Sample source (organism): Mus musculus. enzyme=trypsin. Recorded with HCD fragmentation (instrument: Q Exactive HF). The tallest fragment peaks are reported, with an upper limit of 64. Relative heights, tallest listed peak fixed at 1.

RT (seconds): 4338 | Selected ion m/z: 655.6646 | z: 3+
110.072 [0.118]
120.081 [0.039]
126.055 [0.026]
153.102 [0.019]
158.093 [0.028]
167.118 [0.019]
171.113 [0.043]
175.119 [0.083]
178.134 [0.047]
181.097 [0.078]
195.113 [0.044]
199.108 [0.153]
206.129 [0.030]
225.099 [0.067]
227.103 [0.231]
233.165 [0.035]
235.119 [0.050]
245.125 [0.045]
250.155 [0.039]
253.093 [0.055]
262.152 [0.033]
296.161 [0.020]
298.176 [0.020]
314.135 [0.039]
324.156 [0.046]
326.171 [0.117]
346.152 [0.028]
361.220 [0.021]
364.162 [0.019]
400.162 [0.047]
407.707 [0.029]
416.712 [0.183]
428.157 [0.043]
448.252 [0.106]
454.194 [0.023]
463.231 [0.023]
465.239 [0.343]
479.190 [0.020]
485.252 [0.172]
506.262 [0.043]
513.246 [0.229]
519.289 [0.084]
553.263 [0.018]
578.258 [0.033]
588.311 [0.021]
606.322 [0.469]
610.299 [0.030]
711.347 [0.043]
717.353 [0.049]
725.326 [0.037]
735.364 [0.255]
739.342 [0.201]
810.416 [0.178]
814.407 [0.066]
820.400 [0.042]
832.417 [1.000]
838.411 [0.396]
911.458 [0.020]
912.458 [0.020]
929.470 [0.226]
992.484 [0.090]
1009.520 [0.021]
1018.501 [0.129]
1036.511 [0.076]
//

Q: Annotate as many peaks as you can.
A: 832.417 -> y8, 606.322 -> y6, 838.411 -> b7, 465.239 -> y9(2+), 735.364 -> y7, 227.103 -> PE internal, 513.246 -> b4, 929.470 -> y9, 739.342 -> b6, 416.712 -> y8(2+), 810.416 -> a7, 485.252 -> a4, 199.108 -> PT internal, 1018.501 -> b9-H2O, 110.072 -> imm(H), 326.171 -> PEV internal, 448.252 -> y4, 519.289 -> y5, 175.119 -> y1, 181.097 -> PT-H2O internal, 1036.511 -> b9, 225.099 -> DH-CO internal, 814.407 -> y8-H2O, 253.093 -> DH internal, 235.119 -> HP internal, 717.353 -> y7-H2O, 400.162 -> FDH internal, 324.156 -> PPE internal, 245.125 -> y2-NH3, 195.113 -> PP internal, 171.113 -> PT-CO internal, 711.347 -> a6, 820.400 -> b7-H2O, 314.135 -> PES internal, 120.081 -> imm(F), 233.165 -> a2, 262.152 -> y2, 610.299 -> b5, 407.707 -> y8-H2O(2+), 158.093 -> y1-NH3, 346.152 -> HPE-H2O internal, 463.231 -> HPEV internal, 361.220 -> y3, 588.311 -> y6-H2O, 479.190 -> DHPE internal, 296.161 -> PTP internal, 912.458 -> y9-H2O iso1, 298.176 -> VPT internal, 911.458 -> y9-H2O, 167.118 -> PP-CO internal, 364.162 -> HPE internal

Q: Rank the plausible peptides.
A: LFDHPEVPTPPESASVSR [0.99]

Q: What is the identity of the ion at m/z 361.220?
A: The ion y3 gives the peak at m/z 361.220; it corresponds to the last 3 residues (VSR), charge 1+.